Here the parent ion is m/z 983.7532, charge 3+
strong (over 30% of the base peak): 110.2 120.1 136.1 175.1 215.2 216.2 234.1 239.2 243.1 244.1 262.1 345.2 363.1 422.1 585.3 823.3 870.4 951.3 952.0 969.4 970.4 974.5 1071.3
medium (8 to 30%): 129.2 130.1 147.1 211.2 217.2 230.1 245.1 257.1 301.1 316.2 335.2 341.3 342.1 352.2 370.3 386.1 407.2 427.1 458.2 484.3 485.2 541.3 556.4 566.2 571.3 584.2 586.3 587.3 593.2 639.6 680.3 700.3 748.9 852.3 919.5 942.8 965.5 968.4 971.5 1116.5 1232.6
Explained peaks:
175.1: y1+ +R
335.2: y2+ +C[+57.0215]
823.3: y6+
970.4: y7+ +F
1071.3: y8+ +T
748.9: y12++
870.4: y15++ +GAD
262.1: b2+ +NF
363.1: b3+ +T
345.2: b3-H2O+
234.1: a2+
110.2: imm. H
120.1: imm. F
136.1: imm. Y
971.5: y7+ M+1
Candidate sequences:
- NFTQC[+57.0215]DSMLIGADC[+57.0215]GAHTFPYVEC[+57.0215]R: fairly confident
Modified residues: carbamidomethylation on C5, carbamidomethylation on C14 and carbamidomethylation on C24; Elemental formula: C124H185N35O41S4; Precursor error: +0.9 ppm; Explained intensity: 35%; Bonds covered: 9 of 24; Measured neutral mass: 2948.238 Da; Stretches of unproven order: N1-F2, Q4-I10, G11-D13, C14-H17, P20-E23

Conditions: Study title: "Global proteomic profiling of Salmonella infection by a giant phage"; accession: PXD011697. Sample origin: Salmonella phage SPN3US. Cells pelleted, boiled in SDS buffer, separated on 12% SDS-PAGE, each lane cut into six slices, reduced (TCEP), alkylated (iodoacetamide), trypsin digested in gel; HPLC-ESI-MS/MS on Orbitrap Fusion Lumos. Sample conditions: material: cells; medium: M9CA medium with glucose. The proteins underwent trypsin digestion. What were the spectra measured on? Orbitrap Fusion Lumos. The fragment scans are low resolution (about ±0.5 m/z).